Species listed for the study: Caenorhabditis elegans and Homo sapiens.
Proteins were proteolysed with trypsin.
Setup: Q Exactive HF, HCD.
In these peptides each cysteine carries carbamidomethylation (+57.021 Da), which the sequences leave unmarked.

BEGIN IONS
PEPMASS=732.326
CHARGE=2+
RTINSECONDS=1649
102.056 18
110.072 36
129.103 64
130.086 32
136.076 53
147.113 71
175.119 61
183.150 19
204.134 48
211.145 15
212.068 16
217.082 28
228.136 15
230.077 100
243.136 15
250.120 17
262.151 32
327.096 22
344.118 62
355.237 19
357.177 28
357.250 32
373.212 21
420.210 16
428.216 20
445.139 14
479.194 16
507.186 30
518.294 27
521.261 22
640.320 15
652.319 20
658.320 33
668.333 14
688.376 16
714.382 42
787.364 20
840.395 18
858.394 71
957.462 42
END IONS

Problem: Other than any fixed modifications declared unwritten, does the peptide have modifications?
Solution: No, none to report.

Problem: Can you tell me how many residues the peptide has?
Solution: 13 residues in total.

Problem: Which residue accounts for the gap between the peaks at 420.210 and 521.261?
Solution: Difference 101.051, in line with threonine (T) (residue mass 101.048).

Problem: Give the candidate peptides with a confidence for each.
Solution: DNNYVAEHTTDGK - 0.99

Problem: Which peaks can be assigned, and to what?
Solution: 102.056 imm. E; 110.072 imm. H; 129.103 y1-H2O; 130.086 y1-NH3; 136.076 imm. Y; 147.113 y1; 204.134 y2; 212.068 b2-H2O; 217.082 internal-TD; 230.077 b2; 327.096 b3-NH3; 344.118 b3; 420.210 y4; 507.186 b4; 521.261 y5; 658.320 y6; 787.364 y7; 840.395 y8-H2O; 858.394 y8; 957.462 y9

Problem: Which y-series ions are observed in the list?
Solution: y1, y2, y4, y5, y6, y7, y8 and y9.